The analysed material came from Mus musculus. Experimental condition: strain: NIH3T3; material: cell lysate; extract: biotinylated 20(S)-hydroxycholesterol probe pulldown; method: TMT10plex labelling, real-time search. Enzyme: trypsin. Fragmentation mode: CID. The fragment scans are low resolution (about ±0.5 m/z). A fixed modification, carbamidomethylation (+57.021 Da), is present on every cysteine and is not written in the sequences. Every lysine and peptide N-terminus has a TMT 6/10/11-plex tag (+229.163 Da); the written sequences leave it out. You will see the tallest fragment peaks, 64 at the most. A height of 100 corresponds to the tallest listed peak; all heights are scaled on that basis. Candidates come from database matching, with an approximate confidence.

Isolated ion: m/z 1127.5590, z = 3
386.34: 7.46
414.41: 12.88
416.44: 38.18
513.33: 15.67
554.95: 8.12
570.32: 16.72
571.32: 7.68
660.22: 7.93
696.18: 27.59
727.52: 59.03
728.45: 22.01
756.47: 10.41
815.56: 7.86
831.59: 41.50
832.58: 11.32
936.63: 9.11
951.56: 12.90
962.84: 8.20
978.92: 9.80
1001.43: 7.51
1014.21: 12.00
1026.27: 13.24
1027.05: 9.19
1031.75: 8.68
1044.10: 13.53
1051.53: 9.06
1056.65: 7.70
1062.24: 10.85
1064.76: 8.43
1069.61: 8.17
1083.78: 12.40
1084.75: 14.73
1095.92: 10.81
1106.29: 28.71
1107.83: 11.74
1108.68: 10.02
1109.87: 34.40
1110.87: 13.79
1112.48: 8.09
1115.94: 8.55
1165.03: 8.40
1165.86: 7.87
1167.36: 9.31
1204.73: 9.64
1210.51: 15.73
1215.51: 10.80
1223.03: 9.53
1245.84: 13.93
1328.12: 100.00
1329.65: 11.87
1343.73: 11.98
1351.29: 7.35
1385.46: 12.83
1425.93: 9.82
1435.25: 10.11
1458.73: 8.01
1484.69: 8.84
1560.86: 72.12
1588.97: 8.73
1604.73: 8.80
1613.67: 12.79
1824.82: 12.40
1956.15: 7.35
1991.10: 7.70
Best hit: AIVVDPLNGWMYWTDWEEDPKDSR
Match confidence: confident
Mods: only the fixed ones; Chemical formula: C149[13C]8H228N34[15N]2O45S; Theoretical neutral mass: 3379.6589 Da; Error: -1.1 ppm; Bonds covered: 13 of 23; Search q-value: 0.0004; From protein: Prolow-density lipoprotein receptor-related protein 1 (Lrp1, Q91ZX7); Location: 653-676
Labelled peaks: y5 (831.59) | y5^2 (416.44) | y8 (1204.73) | y9^2 (696.18) | y13 (1956.15) | y13^2 (978.92) | y14^2 (1044.10) | y17^2 (1223.03) | y17^3 (815.56) | y20^2 (1385.46) | y22^2 (1484.69) | b2 (414.41) | b3 (513.33) | b5 (727.52) | b8 (1051.53) | b9^2 (554.95) | b11 (1425.93) | b12 (1588.97) | b15 (1991.10) | a2 (386.34) | b5 13C (728.45) | y5 13C (832.58)